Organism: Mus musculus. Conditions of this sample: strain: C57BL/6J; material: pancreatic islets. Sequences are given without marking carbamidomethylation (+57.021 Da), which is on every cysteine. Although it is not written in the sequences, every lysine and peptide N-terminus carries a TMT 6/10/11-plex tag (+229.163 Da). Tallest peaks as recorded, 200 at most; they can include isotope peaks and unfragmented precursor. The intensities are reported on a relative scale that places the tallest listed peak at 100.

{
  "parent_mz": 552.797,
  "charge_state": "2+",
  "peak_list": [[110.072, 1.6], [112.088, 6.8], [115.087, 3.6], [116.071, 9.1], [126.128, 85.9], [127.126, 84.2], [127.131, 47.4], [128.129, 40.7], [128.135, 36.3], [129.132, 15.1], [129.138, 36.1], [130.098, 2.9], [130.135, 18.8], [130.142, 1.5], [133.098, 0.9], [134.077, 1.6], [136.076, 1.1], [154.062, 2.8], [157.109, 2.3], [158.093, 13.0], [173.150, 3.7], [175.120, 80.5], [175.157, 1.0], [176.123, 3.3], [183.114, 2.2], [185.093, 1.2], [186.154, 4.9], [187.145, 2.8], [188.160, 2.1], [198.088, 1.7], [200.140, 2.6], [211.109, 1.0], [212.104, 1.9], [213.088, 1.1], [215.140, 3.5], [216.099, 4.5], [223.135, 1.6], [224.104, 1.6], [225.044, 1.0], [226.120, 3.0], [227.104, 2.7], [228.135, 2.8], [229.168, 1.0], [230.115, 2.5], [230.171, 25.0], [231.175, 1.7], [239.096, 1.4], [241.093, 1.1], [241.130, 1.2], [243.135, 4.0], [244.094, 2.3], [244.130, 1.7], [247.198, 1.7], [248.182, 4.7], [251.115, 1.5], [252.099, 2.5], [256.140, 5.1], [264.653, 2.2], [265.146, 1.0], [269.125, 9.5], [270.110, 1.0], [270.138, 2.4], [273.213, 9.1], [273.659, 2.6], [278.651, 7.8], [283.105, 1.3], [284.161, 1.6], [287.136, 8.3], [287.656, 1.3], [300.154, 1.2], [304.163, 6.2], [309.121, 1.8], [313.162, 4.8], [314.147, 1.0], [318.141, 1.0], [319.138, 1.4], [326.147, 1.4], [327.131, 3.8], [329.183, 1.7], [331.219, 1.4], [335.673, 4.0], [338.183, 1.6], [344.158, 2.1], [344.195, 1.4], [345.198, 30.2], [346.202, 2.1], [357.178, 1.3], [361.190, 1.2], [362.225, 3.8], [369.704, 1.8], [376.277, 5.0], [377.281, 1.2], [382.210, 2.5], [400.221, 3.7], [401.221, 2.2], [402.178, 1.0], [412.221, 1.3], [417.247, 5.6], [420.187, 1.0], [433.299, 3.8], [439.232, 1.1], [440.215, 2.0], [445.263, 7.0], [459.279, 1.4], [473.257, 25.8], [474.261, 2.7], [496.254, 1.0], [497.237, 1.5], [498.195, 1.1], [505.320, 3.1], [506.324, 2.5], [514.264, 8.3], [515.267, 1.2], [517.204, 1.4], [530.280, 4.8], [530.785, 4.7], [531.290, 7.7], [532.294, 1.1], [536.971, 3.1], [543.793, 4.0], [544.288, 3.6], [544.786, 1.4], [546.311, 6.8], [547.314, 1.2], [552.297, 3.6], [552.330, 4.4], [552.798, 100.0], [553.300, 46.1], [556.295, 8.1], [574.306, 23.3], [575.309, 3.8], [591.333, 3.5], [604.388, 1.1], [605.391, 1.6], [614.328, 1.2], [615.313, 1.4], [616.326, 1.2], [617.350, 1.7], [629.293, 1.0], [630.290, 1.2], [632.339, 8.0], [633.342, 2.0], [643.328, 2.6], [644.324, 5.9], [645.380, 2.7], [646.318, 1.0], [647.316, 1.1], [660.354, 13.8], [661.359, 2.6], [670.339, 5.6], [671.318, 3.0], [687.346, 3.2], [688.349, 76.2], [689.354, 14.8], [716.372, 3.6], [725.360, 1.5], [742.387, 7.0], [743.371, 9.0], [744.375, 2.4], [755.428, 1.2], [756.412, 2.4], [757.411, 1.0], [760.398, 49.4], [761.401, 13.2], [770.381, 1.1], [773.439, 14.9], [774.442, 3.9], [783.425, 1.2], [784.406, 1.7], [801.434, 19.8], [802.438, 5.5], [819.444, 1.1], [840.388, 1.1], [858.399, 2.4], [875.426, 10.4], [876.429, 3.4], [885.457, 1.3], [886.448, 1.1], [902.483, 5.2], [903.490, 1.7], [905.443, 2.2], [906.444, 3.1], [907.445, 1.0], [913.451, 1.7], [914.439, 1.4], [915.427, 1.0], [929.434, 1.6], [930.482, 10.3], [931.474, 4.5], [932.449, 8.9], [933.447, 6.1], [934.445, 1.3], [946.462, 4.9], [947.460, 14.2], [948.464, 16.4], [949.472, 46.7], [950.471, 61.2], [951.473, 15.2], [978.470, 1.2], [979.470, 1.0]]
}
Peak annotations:
mz,ion
175.12,y1
304.16,y2
417.25,y3
531.29,y4
331.22,b1
445.26,b2
574.31,b3
688.35,b4
801.43,b5
930.48,b6
157.11,y1-H2O
158.09,y1-NH3
287.14,y2-NH3
400.22,y3-NH3
514.26,y4-NH3
556.30,b3-H2O
670.34,b4-H2O
671.32,b4-NH3
783.43,b5-H2O
784.41,b5-NH3
913.45,b6-NH3
546.31,a3
660.35,a4
773.44,a5
902.48,a6
543.79,precursor-H2O++
552.80,precursor++
357.18,int. ENI
112.09,imm R-NH3
230.17,tag ion
126.13,reporter ion
127.13,reporter ion
127.13,reporter ion
128.13,reporter ion
128.14,reporter ion
129.13,reporter ion
129.14,reporter ion
130.14,reporter ion
130.14,reporter ion
176.12,y1 isotope
231.18,tag ion isotope
401.22,y3-NH3 isotope
515.27,y4-NH3 isotope
532.29,y4 isotope
544.29,precursor-H2O++ isotope
544.79,precursor-H2O++ 2nd isotope
547.31,a3 isotope
553.30,precursor++ isotope
575.31,b3 isotope
661.36,a4 isotope
689.35,b4 isotope
774.44,a5 isotope
802.44,b5 isotope
903.49,a6 isotope
931.47,b6 isotope
Possible sequences:
- TNENIQ(deam)R - 98%
Mods: deamidation on Q6; Chemical formula: C42[13C]4H78N13[15N]O17; Calculated mass: 1103.5774 Da; Bond coverage: 6 of 6; Precursor neutral mass: 1103.579 Da